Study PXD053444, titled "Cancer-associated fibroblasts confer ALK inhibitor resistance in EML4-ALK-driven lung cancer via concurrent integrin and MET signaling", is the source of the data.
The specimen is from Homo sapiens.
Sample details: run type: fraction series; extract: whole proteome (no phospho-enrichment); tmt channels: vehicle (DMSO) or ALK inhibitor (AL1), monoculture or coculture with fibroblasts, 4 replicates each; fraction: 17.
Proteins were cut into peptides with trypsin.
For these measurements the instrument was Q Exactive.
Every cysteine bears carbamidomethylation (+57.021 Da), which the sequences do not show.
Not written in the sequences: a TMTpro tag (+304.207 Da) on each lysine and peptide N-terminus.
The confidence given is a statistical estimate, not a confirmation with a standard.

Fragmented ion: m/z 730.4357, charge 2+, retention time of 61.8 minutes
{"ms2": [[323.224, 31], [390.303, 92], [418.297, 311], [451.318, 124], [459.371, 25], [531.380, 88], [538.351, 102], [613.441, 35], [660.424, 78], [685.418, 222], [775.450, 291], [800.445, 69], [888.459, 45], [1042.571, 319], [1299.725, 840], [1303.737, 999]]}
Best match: ILEDFSK
Est. probability: 0.99
Other contenders: none
Mods: only the fixed ones | Theoretical neutral mass: 1458.8579 Da | Explained intensity: 46% | Cleavages seen: 6 of 6 | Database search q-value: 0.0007 | Protein match: Superkiller complex protein 2 (SKIC2, Q15477) | Protein positions: 940-946 | Taxon: Homo sapiens | Measured neutral mass: 1458.857 Da | Residues whose order the peaks leave open: none
Annotated peaks:
390.303: a1
418.297: b1
451.318: y1
531.380: b2
538.351: y2
660.424: b3
685.418: y3
775.450: b4
800.445: y4
1042.571: y6